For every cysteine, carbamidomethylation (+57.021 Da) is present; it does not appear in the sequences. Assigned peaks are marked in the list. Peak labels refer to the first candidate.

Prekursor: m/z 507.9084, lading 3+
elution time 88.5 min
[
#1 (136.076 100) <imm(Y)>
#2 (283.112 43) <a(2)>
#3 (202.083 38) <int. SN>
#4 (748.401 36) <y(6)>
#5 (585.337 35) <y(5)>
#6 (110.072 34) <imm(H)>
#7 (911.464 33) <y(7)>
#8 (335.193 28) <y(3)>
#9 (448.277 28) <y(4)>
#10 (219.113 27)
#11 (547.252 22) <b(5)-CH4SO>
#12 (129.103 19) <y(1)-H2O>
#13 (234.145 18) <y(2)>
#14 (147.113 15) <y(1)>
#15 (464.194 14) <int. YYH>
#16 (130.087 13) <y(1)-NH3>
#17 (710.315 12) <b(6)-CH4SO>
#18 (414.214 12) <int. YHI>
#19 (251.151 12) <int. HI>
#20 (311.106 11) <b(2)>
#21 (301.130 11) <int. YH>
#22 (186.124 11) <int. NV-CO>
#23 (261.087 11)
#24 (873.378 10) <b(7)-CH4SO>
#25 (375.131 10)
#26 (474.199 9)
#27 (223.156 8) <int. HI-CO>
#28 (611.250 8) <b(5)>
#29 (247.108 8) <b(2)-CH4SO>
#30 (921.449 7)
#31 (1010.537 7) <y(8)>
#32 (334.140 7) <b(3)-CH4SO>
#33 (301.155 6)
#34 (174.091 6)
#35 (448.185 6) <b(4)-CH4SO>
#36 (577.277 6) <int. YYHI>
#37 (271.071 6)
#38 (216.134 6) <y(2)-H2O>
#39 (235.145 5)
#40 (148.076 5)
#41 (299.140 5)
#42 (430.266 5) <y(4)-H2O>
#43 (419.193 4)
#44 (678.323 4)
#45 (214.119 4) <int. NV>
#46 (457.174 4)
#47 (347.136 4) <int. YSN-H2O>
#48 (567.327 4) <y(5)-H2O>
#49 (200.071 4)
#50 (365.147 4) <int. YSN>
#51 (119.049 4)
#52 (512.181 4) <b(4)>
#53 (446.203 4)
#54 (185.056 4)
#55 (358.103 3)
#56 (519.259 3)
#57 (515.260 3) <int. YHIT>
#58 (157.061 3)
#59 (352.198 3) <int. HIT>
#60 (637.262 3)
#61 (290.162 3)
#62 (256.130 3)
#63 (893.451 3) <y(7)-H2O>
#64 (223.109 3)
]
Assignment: M(ox)YSNVYYHITSK
Confidence: confident
Modified residues: oxidation on M1; Theoretical neutral mass: 1520.6970 Da; Explained intensity: 82%; From protein: Chromosome alignment-maintaining phosphoprotein 1 (CHAMP1, Q96JM3); Residues: 73-84; Protein's organism: Homo sapiens; Residues whose order the peaks leave open: M1-Y2, S3-N4

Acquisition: The sample derives from Homo sapiens. Sample conditions: strain: HEK293T; material: cells; method: Q Exactive, data-dependent MS/MS. Enzyme: trypsin. How were the ions fragmented? By HCD.